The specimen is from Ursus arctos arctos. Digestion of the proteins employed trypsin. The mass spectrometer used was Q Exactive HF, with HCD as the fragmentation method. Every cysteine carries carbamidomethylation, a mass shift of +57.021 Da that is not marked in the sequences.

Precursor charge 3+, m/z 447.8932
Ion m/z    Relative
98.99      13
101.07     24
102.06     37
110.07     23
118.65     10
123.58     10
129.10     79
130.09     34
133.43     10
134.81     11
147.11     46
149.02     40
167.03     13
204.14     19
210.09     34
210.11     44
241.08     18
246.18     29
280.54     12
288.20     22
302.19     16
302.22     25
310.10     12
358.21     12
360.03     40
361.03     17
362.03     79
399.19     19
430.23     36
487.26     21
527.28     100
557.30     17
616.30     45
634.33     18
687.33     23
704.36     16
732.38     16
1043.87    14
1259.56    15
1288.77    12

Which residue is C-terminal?
Lysine (K).

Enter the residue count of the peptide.
It contains 13 residues.

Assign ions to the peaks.
147.11: y1, 204.14: y2, 430.23: y4, 527.28: y5, 358.21: b4, 487.26: b5, 616.30: b6, 687.33: b7, 129.10: y1-H2O, 130.09: y1-NH3, 101.07: imm Q, 102.06: imm E

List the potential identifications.
* KTGAEEAQPPEGK (0.99)

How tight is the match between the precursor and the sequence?
The mass error is +0.4 ppm, as the calculated m/z is 447.8930.

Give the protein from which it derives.
Chromogranin-A (CHGA, A0A452RFS8, Ursus americanus), residues 278 to 290 (not unique: other genes encoding it, 1).

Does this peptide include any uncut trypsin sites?
1 found, after K1.